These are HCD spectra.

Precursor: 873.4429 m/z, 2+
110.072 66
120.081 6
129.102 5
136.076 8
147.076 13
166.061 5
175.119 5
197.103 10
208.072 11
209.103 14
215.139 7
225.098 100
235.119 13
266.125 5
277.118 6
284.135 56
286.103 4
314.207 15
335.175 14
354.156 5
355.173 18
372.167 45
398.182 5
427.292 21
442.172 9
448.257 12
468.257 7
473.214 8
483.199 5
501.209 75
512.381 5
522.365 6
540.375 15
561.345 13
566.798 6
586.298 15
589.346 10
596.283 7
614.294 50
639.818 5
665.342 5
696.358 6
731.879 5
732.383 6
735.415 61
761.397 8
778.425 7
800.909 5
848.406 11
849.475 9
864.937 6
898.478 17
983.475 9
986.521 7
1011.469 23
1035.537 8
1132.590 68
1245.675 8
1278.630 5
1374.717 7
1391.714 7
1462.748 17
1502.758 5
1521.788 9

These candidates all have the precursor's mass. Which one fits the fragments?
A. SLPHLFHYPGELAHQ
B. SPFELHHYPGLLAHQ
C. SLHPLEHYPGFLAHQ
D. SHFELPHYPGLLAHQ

D; SHFELPHYPGLLAHQ.

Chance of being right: 99%
Explained peaks: 110.072 = imm(H), 120.081 = imm(F), 136.076 = imm(Y), 147.076 = y1, 197.103 = a2, 209.103 = int(AH), 225.098 = b2, 235.119 = int(PH), 266.125 = y2-H2O, 277.118 = int(FE), 284.135 = y2, 354.156 = b3-H2O, 355.173 = y3, 372.167 = b3, 398.182 = int(PHY), 468.257 = y4, 473.214 = a4, 483.199 = b4-H2O, 501.209 = b4, 566.798 = y10(2+), 586.298 = a5, 589.346 = int(PGLLAH), 596.283 = b5-H2O, 614.294 = b5, 639.818 = b11(2+), 665.342 = int(PHYPGL), 696.358 = b12(2+), 731.879 = b13(2+), 732.383 = b13(2+)+i, 735.415 = y7, 761.397 = y13(2+), 848.406 = b7, 864.937 = p-NH3(2+), 898.478 = y8, 983.475 = a8, 1011.469 = b8, 1035.537 = y9, 1132.590 = y10, 1245.675 = y11, 1278.630 = b11, 1374.717 = y12, 1391.714 = b12, 1462.748 = b13, 1521.788 = y13